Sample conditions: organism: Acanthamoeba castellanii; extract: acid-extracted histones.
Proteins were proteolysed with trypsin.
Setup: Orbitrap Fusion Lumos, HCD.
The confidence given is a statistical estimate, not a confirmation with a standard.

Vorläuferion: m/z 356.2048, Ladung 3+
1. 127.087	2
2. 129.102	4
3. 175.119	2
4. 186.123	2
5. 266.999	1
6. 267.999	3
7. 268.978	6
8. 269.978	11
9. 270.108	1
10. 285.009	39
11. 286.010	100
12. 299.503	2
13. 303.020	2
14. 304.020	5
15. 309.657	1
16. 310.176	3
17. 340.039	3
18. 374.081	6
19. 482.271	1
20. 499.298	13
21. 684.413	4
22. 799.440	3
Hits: {"IGPDGKPQVR": "90%"}
Modified residues: none
Calculated monoisotopic mass: 1065.5931 Da
Explained intensity: 12%
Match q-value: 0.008
Protein: Heat shock protein Hsp20 (hsp20-4, A0A060HNB5)
Residues: 72-81
Measured neutral mass: 1065.593 Da
Order not fixed by the main ion series: I1-G2, G5-K6, P7-V9
Fragment ions: 499.30 (y4) | 684.41 (y6) | 799.44 (y7) | 299.50 (y8^3+) | 175.12 (y1) | 482.27 (y4-NH3)